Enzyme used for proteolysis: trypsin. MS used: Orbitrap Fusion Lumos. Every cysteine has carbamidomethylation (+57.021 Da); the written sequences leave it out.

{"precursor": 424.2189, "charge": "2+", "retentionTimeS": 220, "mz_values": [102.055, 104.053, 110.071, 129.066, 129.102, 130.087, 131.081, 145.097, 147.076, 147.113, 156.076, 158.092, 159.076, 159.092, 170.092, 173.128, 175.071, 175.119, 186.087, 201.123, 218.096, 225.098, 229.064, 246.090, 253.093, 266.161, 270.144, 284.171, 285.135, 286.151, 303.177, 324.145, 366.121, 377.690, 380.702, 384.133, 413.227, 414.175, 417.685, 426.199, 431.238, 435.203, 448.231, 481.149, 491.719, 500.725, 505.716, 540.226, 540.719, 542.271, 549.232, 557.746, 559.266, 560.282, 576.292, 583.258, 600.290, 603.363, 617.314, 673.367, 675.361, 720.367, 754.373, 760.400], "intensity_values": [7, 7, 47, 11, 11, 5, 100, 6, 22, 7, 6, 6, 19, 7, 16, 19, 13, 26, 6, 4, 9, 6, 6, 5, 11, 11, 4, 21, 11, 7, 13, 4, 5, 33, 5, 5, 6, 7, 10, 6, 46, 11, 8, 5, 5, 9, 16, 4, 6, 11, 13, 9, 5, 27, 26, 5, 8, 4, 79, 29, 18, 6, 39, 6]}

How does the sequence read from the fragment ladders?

The precursor has m/z 424.2189 and charge 2+, which gives a neutral mass of 846.423 Da.

y series, read from the C-terminus, beginning at water plus a proton (19.018):
y1 147.113: +128.095 = K
y2 284.171: +137.058 = H
y3 431.238: +147.067 = F
y4 560.282: +129.044 = E
y5 673.367: +113.085 = L/I
y6 760.400: +87.033 = S
The last y ion falls 87.03 short of MH+, which corresponds to S

The peptide assignment is SSLEFHK, for which the calculated mass is 846.424 Da. Note that the steps do not separate L from I.

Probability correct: 99%
Ion assignments:
  110.071 immonium H
  431.238 y3
  673.367 y5
  560.282 y4
  147.076 a2
  284.171 y2
  175.071 b2
  542.271 y4-H2O
  129.102 y1-H2O
  266.161 y2-H2O
  414.175 internal-EFH
  102.055 immonium E
  147.113 y1
  760.400 y6
  413.227 y3-H2O
  380.702 y6 2+
  130.087 y1-NH3
  270.144 b3-H2O